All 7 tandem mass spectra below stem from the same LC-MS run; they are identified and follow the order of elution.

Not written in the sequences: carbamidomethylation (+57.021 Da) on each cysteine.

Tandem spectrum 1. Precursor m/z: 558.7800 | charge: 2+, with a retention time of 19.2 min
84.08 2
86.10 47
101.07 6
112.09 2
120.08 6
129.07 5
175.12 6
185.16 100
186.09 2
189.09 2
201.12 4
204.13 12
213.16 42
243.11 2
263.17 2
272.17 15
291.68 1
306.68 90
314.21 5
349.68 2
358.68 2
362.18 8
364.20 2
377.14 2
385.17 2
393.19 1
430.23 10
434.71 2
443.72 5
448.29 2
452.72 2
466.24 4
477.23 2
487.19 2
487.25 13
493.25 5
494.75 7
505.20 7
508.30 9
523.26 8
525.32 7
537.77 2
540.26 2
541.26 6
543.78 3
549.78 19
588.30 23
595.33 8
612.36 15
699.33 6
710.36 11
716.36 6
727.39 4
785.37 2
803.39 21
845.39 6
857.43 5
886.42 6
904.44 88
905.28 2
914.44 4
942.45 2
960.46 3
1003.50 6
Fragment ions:
175.12 y1 +R
272.17 y2 +P
525.32 y4 +PR
612.36 y5 +S
306.68 y5++
727.39 y6 +D
364.20 y6++
466.24 y8++ +GF
494.75 y9++ +G
523.26 y10++ +G
129.07 b2 +AG
186.09 b3 +G
243.11 b4 +G
505.20 b6 +FD
845.39 b9 +SPR
942.45 b10 +P
508.30 y4-NH3
595.33 y5-NH3
710.36 y6-NH3
857.43 y7-NH3
914.44 y8-NH3
487.19 b6-H2O
101.07 a2
549.78 parent-H2O++
377.14 int. GGFD
112.09 imm(R-NH3)
120.08 imm(F)
Hits:
#1 AGGGFDSPRPR	0.99
Modified residues: none
Bonds covered: 9 of 10

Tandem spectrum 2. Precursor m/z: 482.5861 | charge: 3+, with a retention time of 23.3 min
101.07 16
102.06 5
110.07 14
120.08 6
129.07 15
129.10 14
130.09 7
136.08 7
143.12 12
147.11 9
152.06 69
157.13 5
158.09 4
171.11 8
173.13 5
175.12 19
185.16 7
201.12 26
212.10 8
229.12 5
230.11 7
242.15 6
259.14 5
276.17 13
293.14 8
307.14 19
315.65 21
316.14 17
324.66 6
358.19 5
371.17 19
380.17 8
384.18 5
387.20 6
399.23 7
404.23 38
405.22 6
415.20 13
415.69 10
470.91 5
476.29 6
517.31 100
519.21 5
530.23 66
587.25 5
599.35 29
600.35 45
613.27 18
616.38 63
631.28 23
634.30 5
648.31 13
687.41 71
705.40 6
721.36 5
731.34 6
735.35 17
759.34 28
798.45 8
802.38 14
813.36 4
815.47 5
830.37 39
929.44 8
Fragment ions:
175.12 y1 +R
276.17 y2 +T
404.23 y3 +Q
517.31 y4 +L
616.38 y5 +V
687.41 y6 +A
815.47 y7 +Q
358.19 b3 +RNS
415.20 b4 +G
530.23 b5 +D
631.28 b6 +T
316.14 b6++
759.34 b7 +Q
380.17 b7++
830.37 b8 +A
415.69 b8++
929.44 b9 +V
158.09 y1-NH3
259.14 y2-NH3
387.20 y3-NH3
599.35 y5-NH3
798.45 y7-NH3
399.23 y7-H2O++
613.27 b6-H2O
307.14 b6-H2O++
371.17 b7-H2O++
731.34 a7
802.38 a8
143.12 int. AV-CO
171.11 int. AV
212.10 int. TQ-H2O
230.11 int. TQ
242.15 int. LQ
101.07 imm(Q)
Hits:
#1 RNSGDTQAVLQTR	0.99
Modified residues: none
Bonds covered: 10 of 12

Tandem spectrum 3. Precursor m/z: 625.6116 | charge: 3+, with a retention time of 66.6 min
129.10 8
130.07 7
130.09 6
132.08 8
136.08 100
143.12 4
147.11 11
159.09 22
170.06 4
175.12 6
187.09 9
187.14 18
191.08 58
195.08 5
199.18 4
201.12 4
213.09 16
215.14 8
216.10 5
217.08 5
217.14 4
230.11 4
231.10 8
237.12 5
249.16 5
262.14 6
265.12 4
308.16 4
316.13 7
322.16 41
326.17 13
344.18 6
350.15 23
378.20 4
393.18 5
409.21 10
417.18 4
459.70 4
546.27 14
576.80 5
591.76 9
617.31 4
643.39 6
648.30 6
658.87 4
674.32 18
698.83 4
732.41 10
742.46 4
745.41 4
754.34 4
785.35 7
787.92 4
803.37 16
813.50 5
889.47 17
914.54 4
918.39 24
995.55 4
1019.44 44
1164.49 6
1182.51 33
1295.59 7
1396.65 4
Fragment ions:
147.11 y1 +K
262.14 y2 +D
409.21 y3 +F
546.27 y4 +H
617.31 y5 +A
674.32 y6 +G
803.37 y7 +E
918.39 y8 +D
459.70 y8++
1019.44 y9 +T
1182.51 y10 +Y
591.76 y10++
1295.59 y11 +L
648.30 y11++
1396.65 y12 +T
698.83 y12++
350.15 b2 +YW
129.10 y1-H2O
130.09 y1-NH3
785.35 y7-H2O
393.18 y7-H2O++
1164.49 y10-H2O
754.34 y13-H2O++
322.16 a2
187.14 int. TL-CO
213.09 int. ET-H2O
215.14 int. TL
217.08 int. TD
231.10 int. ET
237.12 int. YT-CO
265.12 int. YT
316.13 int. WE
326.17 int. ETL-H2O
344.18 int. ETL
378.20 int. TLY
417.18 int. WET
136.08 imm(Y)
159.09 imm(W)
Hits:
#1 YWETLYTDEGAHFDK	0.99
Modified residues: none
Bonds covered: 13 of 14

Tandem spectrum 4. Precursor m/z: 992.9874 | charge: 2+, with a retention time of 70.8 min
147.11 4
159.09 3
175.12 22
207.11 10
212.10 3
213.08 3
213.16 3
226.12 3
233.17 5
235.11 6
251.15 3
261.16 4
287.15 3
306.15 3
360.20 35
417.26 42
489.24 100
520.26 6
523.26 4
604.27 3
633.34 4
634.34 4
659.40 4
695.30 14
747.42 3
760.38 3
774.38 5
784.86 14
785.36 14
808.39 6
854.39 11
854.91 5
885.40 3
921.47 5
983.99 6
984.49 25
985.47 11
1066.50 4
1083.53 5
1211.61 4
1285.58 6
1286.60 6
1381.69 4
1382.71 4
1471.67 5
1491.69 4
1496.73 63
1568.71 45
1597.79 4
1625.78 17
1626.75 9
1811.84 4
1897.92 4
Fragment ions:
175.12 y1 +R
360.20 y3 +GQ
489.24 y4 +E
604.27 y5 +D
774.38 y7 +GI
1285.58 y11
1471.67 y12 +W
1568.71 y13 +P
784.86 y13++
261.16 b2 +IF
417.26 b3 +R
1083.53 b8
1211.61 b9 +Q
1381.69 b11 +GI
1496.73 b12 +D
1625.78 b13 +E
885.40 y8-NH3
854.39 y14-NH3++
1066.50 b8-NH3
233.17 a2
1597.79 a13
983.99 parent-H2O++
159.09 imm(W)
785.36 y13++ iso1
Hits:
#1 IFRPWGYYQGIDEGQR	0.99
Modified residues: none
Bonds covered: 10 of 15

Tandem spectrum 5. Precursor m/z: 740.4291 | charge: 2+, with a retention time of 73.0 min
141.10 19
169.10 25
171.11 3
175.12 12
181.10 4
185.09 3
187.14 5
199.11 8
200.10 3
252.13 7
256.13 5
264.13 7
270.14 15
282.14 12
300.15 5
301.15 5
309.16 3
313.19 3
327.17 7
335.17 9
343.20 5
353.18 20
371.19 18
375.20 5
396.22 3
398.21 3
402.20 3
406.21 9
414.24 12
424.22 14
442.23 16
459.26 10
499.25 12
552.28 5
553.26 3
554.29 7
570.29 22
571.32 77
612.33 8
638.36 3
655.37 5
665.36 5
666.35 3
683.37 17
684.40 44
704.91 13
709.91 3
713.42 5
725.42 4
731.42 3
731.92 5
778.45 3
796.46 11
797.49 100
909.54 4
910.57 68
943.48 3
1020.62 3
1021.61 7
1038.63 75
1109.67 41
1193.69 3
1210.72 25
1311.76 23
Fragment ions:
175.12 y1 +R
375.20 y3 +AE
571.32 y5 +PV
684.40 y6 +I
797.49 y7 +I
910.57 y8 +I
1038.63 y9 +Q
1109.67 y10 +A
1210.72 y11 +T
1311.76 y12 +T
704.91 y13++ +P
169.10 b2 +AP
270.14 b3 +T
371.19 b4 +T
442.23 b5 +A
570.29 b6 +Q
683.37 b7 +I
796.46 b8 +I
909.54 b9 +I
554.29 y5-NH3
1020.62 y9-H2O
1021.61 y9-NH3
1193.69 y11-NH3
252.13 b3-H2O
353.18 b4-H2O
424.22 b5-H2O
552.28 b6-H2O
553.26 b6-NH3
665.36 b7-H2O
778.45 b8-H2O
141.10 a2
343.20 a4
414.24 a5
655.37 a7
731.42 parent-H2O++
731.92 parent-NH3++
171.11 int. VA
181.10 int. PT-H2O
199.11 int. PT
200.10 int. AQ
282.14 int. PTT-H2O
300.15 int. PTT
301.15 int. TAQ
313.19 int. AQI
402.20 int. TTAQ
499.25 int. PTTAQ
612.33 int. PTTAQI
Hits:
#1 APTTAQIIIPVAER	0.99
Modified residues: none
Bonds covered: 11 of 13

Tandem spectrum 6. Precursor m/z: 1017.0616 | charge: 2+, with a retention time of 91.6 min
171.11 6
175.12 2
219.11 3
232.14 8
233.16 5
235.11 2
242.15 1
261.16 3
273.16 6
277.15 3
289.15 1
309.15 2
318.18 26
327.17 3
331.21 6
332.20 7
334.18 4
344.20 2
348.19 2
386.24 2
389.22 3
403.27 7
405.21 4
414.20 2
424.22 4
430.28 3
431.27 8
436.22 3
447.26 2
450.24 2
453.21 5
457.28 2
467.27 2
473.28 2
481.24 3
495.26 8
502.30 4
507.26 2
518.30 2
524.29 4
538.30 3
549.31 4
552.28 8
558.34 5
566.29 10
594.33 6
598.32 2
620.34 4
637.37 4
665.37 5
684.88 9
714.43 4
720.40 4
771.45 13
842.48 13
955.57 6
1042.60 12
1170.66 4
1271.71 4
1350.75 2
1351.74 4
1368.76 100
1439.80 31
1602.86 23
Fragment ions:
175.12 y1 +R
232.14 y2 +G
331.21 y3 +V
430.28 y4 +V
558.34 y5 +Q
714.43 y7 +GV
771.45 y8 +G
842.48 y9 +A
955.57 y10 +L
1042.60 y11 +S
1170.66 y12 +Q
1271.71 y13 +T
1368.76 y14 +P
684.88 y14++
1439.80 y15 +A
720.40 y15++
1602.86 y16 +Y
171.11 b2 +VA
318.18 b3 +F
431.27 b4 +I
594.33 b5 +Y
665.37 b6 +A
1350.75 y14-H2O
1351.74 y14-NH3
637.37 a6
219.11 int. AF
233.16 int. FI-CO
235.11 int. YA
242.15 int. LAG
261.16 int. FI
277.15 int. IY
309.15 int. PTQ-H2O
327.17 int. PTQ
332.20 int. AFI
348.19 int. IYA
414.20 int. PTQS
424.22 int. FIY
495.26 int. AFIY
598.32 int. PTQSLA
Hits:
#1 VAFIYAPTQSLAGGVQVVGR	0.99
Modified residues: none
Bonds covered: 17 of 19

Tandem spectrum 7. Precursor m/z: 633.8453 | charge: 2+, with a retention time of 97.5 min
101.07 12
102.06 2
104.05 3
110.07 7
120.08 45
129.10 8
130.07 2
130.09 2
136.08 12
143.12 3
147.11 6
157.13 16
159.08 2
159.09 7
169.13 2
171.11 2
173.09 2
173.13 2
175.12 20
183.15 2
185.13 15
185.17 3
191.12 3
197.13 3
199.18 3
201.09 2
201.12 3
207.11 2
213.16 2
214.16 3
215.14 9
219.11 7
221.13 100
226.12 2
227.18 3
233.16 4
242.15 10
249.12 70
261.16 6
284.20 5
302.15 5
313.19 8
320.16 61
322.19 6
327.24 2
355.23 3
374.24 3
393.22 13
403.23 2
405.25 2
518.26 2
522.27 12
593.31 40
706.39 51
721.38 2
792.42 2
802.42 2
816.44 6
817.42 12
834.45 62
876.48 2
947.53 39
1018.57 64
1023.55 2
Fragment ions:
175.12 y1 +R
322.19 y2 +F
393.22 y3 +A
522.27 y4 +E
593.31 y5 +A
706.39 y6 +L
834.45 y7 +Q
947.53 y8 +L
1018.57 y9 +A
249.12 b2 +TF
320.16 b3 +A
816.44 y7-H2O
817.42 y7-NH3
302.15 b3-H2O
221.13 a2
157.13 int. AL-CO
173.09 int. AE-CO
185.13 int. AL
191.12 int. FA-CO
201.09 int. AE
214.16 int. LQ-CO
219.11 int. FA
242.15 int. LQ
313.19 int. ALQ
355.23 int. LQL
101.07 imm(Q)
102.06 imm(E)
120.08 imm(F)
Hits:
#1 TFALQLAEAFR	0.99
Modified residues: none
Bonds covered: 9 of 10

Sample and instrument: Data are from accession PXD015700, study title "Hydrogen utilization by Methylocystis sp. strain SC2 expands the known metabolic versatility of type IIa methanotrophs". The sample was taken from Methylocystis hydrogenophila. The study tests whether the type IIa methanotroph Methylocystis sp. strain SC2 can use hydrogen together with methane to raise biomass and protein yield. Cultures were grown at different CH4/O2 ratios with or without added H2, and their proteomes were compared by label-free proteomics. Sample details: strain: SC2; material: cells. For digestion, trypsin was used. The instrument was Q Exactive.